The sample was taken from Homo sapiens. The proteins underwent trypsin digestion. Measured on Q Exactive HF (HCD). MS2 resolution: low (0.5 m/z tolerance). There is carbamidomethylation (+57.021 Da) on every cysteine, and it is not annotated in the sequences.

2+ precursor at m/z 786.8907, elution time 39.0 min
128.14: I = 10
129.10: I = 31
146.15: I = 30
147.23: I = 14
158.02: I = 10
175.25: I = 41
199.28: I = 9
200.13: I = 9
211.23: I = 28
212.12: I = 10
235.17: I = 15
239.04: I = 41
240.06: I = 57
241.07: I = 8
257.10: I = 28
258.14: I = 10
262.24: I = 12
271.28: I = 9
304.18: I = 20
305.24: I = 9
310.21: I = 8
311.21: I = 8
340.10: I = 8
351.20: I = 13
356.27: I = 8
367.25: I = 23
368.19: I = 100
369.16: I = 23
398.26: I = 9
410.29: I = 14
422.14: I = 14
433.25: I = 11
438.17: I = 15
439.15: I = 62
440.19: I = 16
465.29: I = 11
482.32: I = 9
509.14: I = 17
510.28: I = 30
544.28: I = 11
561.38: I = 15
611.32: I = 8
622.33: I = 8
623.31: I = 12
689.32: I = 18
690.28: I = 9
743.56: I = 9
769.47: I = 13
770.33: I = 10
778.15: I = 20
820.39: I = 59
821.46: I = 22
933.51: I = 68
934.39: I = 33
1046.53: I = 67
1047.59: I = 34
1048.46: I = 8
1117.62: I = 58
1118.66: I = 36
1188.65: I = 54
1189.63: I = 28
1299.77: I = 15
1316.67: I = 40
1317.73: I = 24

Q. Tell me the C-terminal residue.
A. R, that is, arginine.

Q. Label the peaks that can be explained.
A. 175.25 [y1] | 304.18 [y2] | 433.25 [y3] | 561.38 [y4] | 689.32 [y5] | 820.39 [y6] | 933.51 [y7] | 1046.53 [y8] | 1117.62 [y9] | 1188.65 [y10] | 1316.67 [y11] | 257.10 [b2] | 544.28 [y4-NH3] | 240.06 [b2-NH3] | 367.25 [b3-H2O] | 368.19 [b3-NH3] | 438.17 [b4-H2O] | 439.15 [b4-NH3] | 510.28 [b5-NH3] | 622.33 [b6-H2O] | 623.31 [b6-NH3] | 778.15 [p-H2O++] | 369.16 [b3-NH3 isotope] | 440.19 [b4-NH3 isotope] | 690.28 [y5 isotope] | 821.46 [y6 isotope] | 934.39 [y7 isotope] | 1047.59 [y8 isotope] | 1118.66 [y9 isotope] | 1189.63 [y10 isotope] | 1317.73 [y11 isotope]

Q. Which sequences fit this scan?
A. QQQAALLMQQEER
Reliability: confident